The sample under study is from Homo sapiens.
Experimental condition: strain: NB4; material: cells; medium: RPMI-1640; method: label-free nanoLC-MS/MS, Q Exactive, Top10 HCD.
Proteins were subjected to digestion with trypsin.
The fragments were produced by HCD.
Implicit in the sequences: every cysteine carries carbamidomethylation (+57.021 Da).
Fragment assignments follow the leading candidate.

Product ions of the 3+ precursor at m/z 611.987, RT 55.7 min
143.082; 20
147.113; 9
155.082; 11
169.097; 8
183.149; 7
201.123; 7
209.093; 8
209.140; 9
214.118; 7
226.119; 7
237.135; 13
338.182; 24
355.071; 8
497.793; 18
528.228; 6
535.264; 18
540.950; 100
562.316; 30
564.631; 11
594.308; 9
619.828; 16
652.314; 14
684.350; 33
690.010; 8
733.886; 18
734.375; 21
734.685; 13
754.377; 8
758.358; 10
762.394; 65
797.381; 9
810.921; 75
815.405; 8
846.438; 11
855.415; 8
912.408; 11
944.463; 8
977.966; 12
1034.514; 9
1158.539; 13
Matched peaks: 497.793 is y_8++, 562.316 is y_9++, 619.828 is y_10++, 684.350 is y_11++, 733.886 is y_12++, 762.394 is y_13++, 810.921 is y_14++, 540.950 is y_14+++, 846.438 is y_15++, 564.631 is y_15+++, 143.082 is b_2, 214.118 is b_3, 155.082 is internal PG, 169.097 is internal AP, 226.119 is internal APG
Call: AAAPGVEDEPLLRENPR
Certainty: very high, 99%
Mods: none | Molecular formula: C78H128N24O27 | Calculated mass: 1832.9381 Da | Intensity explained: 61% | Bond coverage: 8 of 16 | Source protein: Ribonucleoside-diphosphate reductase subunit M2 (RRM2, P31350) | Residues: 62-78 | Organism: Homo sapiens | Observed mass: 1832.939 Da | Stretches of unproven order: P10-R17